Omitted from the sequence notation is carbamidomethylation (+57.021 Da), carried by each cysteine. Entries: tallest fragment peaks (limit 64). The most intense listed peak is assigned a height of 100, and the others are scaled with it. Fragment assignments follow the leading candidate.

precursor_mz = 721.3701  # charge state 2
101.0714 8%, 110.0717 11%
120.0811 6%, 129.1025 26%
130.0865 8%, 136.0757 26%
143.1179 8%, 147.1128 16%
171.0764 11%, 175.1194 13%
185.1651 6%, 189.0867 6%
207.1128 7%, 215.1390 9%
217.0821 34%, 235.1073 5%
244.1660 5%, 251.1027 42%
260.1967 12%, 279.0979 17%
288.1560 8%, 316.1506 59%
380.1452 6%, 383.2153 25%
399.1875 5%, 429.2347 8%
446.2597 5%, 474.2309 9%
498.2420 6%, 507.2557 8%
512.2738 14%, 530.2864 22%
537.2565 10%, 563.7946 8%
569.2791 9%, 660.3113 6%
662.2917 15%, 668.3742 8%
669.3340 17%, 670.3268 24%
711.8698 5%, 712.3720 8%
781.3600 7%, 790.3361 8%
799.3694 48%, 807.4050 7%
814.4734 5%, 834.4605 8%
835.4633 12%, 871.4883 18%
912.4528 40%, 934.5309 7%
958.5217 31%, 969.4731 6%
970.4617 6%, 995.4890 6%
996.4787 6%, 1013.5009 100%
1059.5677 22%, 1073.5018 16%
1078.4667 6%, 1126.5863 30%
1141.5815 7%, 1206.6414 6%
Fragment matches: 110.0717 (imm(H)), 175.1194 (y1), 189.0867 (a2), 215.1390 (IT internal), 217.0821 (b2), 288.1560 (a3), 316.1506 (b3), 383.2153 (y3), 429.2347 (b4), 498.2420 (y4), 507.2557 (y9^2+), 512.2738 (b5-H2O), 530.2864 (b5), 563.7946 (y10^2+), 569.2791 (y5), 670.3268 (y6), 781.3600 (y7-H2O), 799.3694 (y7), 912.4528 (y8), 995.4890 (y9-H2O), 996.4787 (y9-NH3), 1013.5009 (y9), 1126.5863 (y10)
Top hit: TDVITIETADHAR (very high)
Mods: none
Elemental formula: C60H100N18O23
Mass error: +3.3 ppm
Explained intensity: 52%
Bonds covered: 10 of 12
From protein: Major vault protein (MVP, Q14764)
Neutral mass: 1440.726 Da
Order not fixed by the main ion series: T1-D2, H11-A12

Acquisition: Derived from Homo sapiens. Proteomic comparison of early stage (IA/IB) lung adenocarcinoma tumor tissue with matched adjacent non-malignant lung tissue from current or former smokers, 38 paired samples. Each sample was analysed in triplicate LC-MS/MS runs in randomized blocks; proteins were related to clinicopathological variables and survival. Sample conditions: material: lung tissue; clinical group: lung adenocarcinoma tumor; method: nanoLC-MS/MS, Q Exactive Plus, data-dependent, label-free. Fragment ions were generated by HCD.